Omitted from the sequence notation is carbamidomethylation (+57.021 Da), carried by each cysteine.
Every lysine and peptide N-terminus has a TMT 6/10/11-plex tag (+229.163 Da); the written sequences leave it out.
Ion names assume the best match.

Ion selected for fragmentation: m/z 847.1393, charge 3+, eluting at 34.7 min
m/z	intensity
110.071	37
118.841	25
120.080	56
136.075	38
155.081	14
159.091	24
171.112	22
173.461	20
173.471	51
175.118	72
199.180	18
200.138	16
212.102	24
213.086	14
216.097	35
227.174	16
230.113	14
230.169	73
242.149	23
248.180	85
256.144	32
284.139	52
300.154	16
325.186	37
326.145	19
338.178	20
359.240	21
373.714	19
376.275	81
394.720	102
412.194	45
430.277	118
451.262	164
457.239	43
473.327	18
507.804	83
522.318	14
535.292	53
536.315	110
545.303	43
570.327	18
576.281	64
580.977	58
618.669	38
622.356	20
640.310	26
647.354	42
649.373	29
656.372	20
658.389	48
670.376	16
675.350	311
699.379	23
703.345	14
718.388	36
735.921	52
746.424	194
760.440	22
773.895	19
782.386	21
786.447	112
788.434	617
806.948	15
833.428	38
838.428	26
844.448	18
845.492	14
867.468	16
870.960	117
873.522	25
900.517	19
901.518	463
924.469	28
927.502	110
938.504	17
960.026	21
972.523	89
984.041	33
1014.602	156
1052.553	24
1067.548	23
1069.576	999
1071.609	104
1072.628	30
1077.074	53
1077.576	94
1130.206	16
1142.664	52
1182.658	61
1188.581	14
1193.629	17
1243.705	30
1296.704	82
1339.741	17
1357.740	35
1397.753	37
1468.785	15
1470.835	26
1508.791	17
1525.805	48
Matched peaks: 175.12 y1 | 359.24 y3 | 430.28 y4 | 545.30 y5 | 658.39 y6 | 786.45 y7 | 972.52 y8 | 1069.58 y9 | 535.29 y9 2+ | 1182.66 y10 | 1296.70 y11 | 1397.75 y12 | 699.38 y12 2+ | 1468.79 y13 | 1525.81 y14 | 576.28 b4 | 675.35 b5 | 788.43 b6 | 901.52 b7 | 1014.60 b8 | 1142.66 b10 | 1243.71 b11 | 1357.74 b12 | 1470.84 b13 | 1052.55 y9-NH3 | 1508.79 y14-NH3 | 1339.74 b12-H2O | 647.35 a5 | 760.44 a6 | 873.52 a7 | 171.11 int LG | 199.18 int LI-CO | 212.10 int GAT-H2O | 216.10 int TN | 227.17 int LI | 230.11 int GAT | 242.15 int QL | 256.14 int PW-CO | 284.14 int PW | 300.15 int LDA | 325.19 int NIP | 412.19 int PWQ | 640.31 int PWQLD | 159.09 imm. W | 230.17 whole tag
Proposed sequence: DSSGVLILGATNIPWQLDAAIR
Certainty: very high
Modifications: only the fixed ones; Molecular formula: C111[13C]4H188N29[15N]O34; Mass error: -1.9 ppm; Intensity explained: 64%; Cleavages seen: 17 of 21; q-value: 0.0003; Protein: vesicle-fusing ATPase (CTHT_0018520, G0S2U5); Location: 268-289; Protein's organism: Chaetomium thermophilum; Stretches of unproven order: D1-G4, A20-I21

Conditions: The analysed material came from Thermochaetoides thermophila. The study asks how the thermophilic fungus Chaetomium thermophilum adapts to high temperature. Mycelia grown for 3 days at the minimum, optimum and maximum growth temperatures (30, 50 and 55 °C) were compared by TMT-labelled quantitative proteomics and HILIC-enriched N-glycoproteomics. Experimental condition: strain: CGMCC 3.17990; material: mycelium; medium: CCM medium; time: 3 days growth; temperature: 30, 50 and 55 °C mixed in one TMT set; fraction: 17. The proteins had been digested by trypsin. MS instrument: Q Exactive Plus | fragmentation: HCD.